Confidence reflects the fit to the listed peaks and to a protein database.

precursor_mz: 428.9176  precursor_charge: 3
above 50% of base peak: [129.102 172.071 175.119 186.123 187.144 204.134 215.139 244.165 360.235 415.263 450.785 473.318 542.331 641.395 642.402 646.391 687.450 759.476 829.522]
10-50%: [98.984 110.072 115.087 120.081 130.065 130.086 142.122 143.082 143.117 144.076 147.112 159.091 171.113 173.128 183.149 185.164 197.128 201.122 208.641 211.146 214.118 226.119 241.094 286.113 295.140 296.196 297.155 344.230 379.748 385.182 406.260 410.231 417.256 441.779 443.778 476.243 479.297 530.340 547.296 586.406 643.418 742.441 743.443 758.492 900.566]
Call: (cam)-GGNVAAATLIGKR
ID confidence: 0.75
Observed mass: 1283.731 Da
Marked peaks: y1 175.119, y3 360.235, y4 473.318, y5 586.406, y6 687.450, y6 2+ 344.230, y7 758.492, y7 2+ 379.748, y8 829.522, y8 2+ 415.263, y9 900.566, y9 2+ 450.785, b2 172.071, b3 286.113, b4 385.182, y8-H2O 2+ 406.260, y9-H2O 2+ 441.779, b12-NH3 2+ 547.296, a2 144.076, internal-AAA 214.118

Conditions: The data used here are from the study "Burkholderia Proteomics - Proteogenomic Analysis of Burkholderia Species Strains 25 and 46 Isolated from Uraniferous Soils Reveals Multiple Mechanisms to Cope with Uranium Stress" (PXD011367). In terms of species, the sample is from Burkholderia sp. H5.7(2011). The sample was digested using trypsin. For these measurements the instrument was Q Exactive.